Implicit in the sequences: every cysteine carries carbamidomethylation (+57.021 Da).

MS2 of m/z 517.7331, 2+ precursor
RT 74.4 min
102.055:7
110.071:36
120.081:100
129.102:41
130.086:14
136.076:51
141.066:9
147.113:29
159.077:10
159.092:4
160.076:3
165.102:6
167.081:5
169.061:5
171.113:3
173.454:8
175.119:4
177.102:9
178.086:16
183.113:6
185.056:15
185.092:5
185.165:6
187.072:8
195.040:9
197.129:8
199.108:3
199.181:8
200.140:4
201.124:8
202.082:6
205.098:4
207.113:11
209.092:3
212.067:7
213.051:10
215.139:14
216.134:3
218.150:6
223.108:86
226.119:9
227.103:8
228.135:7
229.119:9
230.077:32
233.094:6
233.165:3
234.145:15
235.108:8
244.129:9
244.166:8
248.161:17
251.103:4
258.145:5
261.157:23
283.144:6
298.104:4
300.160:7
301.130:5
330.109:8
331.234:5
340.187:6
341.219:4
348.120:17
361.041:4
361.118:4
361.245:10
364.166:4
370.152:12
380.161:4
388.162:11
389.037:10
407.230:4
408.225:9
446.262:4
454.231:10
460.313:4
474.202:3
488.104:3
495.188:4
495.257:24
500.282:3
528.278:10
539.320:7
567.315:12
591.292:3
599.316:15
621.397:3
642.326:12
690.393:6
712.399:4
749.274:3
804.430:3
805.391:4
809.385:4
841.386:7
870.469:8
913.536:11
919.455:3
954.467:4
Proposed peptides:
1. DNYFSFNK [0.99]
PTMs: none; Molecular formula: C48H63N11O15; Calculated mass: 1033.4505 Da; Intensity explained: 35%; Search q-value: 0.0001; Residues the ladder does not order: D1-N2
Ion assignments: {"y(1)": 147.113, "y(2)": 261.157, "y(3)": 408.225, "y(4)": 495.257, "y(5)": 642.326, "y(6)": 805.391, "b(2)": 230.077, "y(1)-H2O": 129.102, "y(1)-NH3": 130.086, "y(2)-NH3": 244.129, "b(2)-H2O": 212.067, "b(2)-NH3": 213.051, "a(2)": 202.082, "immonium F": 120.081, "immonium Y": 136.076}

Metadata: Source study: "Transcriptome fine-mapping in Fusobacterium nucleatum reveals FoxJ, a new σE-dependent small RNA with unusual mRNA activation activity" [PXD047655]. Taxonomy: Fusobacterium nucleatum subsp. nucleatum ATCC 23726. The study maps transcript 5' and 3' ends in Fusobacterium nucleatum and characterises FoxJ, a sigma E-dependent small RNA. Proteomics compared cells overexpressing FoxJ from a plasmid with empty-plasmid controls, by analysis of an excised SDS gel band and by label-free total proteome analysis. Experimental condition: strain: ATCC 23726; material: cells; genome: NZ_CP028109.1. Digested with trypsin. Fragmentation: HCD; instrument: Orbitrap Fusion.